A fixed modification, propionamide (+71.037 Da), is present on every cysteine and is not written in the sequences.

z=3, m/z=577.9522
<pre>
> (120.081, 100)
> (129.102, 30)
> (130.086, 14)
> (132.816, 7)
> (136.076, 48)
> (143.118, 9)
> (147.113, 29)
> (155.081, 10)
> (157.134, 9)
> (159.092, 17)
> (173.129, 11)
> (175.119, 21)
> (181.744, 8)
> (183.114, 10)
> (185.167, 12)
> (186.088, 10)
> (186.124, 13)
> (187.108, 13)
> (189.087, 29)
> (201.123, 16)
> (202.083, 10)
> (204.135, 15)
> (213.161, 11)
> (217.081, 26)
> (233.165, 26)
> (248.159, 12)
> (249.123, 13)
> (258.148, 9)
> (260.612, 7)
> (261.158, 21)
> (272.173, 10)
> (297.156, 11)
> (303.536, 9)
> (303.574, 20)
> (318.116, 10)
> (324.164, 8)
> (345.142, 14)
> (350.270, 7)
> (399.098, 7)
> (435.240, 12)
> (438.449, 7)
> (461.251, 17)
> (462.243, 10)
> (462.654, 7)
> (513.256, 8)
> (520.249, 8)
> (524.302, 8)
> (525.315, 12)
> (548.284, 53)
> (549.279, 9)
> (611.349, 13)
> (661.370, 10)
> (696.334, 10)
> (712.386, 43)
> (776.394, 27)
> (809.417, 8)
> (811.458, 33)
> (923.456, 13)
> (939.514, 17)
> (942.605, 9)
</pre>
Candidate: LFSNAYLM[+15.9949]DLGGCIK
How sure: firm
Backbone bonds with an ion: 7 of 14
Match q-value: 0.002
Protein match: Aldehyde dehydrogenase 1A1 (ALDH1A1, P48644)
Location: 114-128
Order not fixed by the main ion series: L1-F2, S3-Y6, G11-I14
Fragment annotation: immonium F at 120.081, y5 at 548.284, immonium Y at 136.076, y1-18 at 129.102, y1 at 147.113, y7 at 776.394, a2 at 233.165, b2 at 261.158, y1-17 at 130.086, b6 at 696.334, y6 at 661.370, b7 at 809.417

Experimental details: Organism: Bos taurus. The sample: strain: German Holstein; material: kidney cortex and medulla; medium: total mixed ration, 15% crude protein. Proteins were cut into peptides with trypsin. Instrument = Q Exactive HF.